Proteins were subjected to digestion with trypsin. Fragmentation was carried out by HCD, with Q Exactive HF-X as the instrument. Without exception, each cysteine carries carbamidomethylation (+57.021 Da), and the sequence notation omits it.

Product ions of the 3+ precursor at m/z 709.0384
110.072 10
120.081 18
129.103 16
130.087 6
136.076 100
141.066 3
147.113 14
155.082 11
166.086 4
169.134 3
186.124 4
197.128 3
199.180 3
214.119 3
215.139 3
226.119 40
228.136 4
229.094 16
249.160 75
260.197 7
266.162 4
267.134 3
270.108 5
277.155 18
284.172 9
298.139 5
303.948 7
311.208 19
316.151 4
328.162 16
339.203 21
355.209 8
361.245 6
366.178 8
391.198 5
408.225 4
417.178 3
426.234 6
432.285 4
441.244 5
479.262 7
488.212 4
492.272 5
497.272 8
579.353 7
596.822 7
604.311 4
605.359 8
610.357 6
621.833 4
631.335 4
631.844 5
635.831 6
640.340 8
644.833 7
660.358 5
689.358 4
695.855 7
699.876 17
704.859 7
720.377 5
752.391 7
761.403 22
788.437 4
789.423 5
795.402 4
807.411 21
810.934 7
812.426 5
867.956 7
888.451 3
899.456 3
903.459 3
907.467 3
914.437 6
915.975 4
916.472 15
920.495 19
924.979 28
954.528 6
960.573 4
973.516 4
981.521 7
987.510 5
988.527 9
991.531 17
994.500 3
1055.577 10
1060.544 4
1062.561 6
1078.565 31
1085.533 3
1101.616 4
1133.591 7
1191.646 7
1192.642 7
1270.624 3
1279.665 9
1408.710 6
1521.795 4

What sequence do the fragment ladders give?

The precursor m/z of 709.0384 at charge 3+ translates to a neutral mass of 2124.093 Da.

y series, read from the C-terminus, starting from water plus a proton (19.018):
y1 147.113: +128.095 = K
y2 260.197: +113.084 = L/I
y3 361.245: +101.048 = T
y4 432.285: +71.040 = A
y5 579.353: +147.068 = F
y ion 954.528: +375.175 = an unassigned stretch
y ion 1055.577: +101.049 = T
y ion 1192.642: +137.065 = H
y ion 1279.665: +87.023 = S
y ion 1408.710: +129.045 = E
y ion 1521.795: +113.085 = L/I
Beyond the last y ion, up to the whole peptide (MH+): 603.31 = an unassigned stretch

Reading the b ions from the N-terminus, with a proton (1.007) as the start:
b2 277.155: +276.148 = possibly L/I + Y (order not shown)
b3 391.198: +114.043 = N
b5 604.311: +213.113 = possibly G + R, or N + V (order not shown)

Result: {276.148}N{213.113}LESHT{375.175}FATLK, incomplete where a mass is shown. Mass does not tell L from I, so L stands for either.

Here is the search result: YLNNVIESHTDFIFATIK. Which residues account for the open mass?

- YL: calculated 276.147, observed 276.148
- NV: calculated 213.111, observed 213.113
- DFI: calculated 375.179, observed 375.175
Calculated mass 2124.089 Da; observed 2124.093 Da.

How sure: confident
Matched peaks:
m/z 147.113: y1
m/z 260.197: y2
m/z 361.245: y3
m/z 432.285: y4
m/z 579.353: y5
m/z 954.528: y8
m/z 1055.577: y9
m/z 1192.642: y10
m/z 596.822: y10++
m/z 1279.665: y11
m/z 640.340: y11++
m/z 1408.710: y12
m/z 704.859: y12++
m/z 1521.795: y13
m/z 761.403: y13++
m/z 810.934: y14++
m/z 867.956: y15++
m/z 924.979: y16++
m/z 981.521: y17++
m/z 277.155: b2
m/z 391.198: b3
m/z 604.311: b5
m/z 129.103: y1-H2O
m/z 130.087: y1-NH3
m/z 631.335: y11-H2O++
m/z 695.855: y12-H2O++
m/z 752.391: y13-H2O++
m/z 915.975: y16-H2O++
m/z 916.472: y16-NH3++
m/z 488.212: b4-NH3
m/z 249.160: a2
m/z 186.124: int. NV-CO
m/z 197.128: int. TI-H2O
m/z 214.119: int. NV
m/z 215.139: int. TI
m/z 228.136: int. LN
m/z 229.094: int. NN
m/z 328.162: int. NNV
m/z 408.225: int. FIF
m/z 441.244: int. LNNV
m/z 479.262: int. FIFA
m/z 110.072: imm H
m/z 120.081: imm F
m/z 136.076: imm Y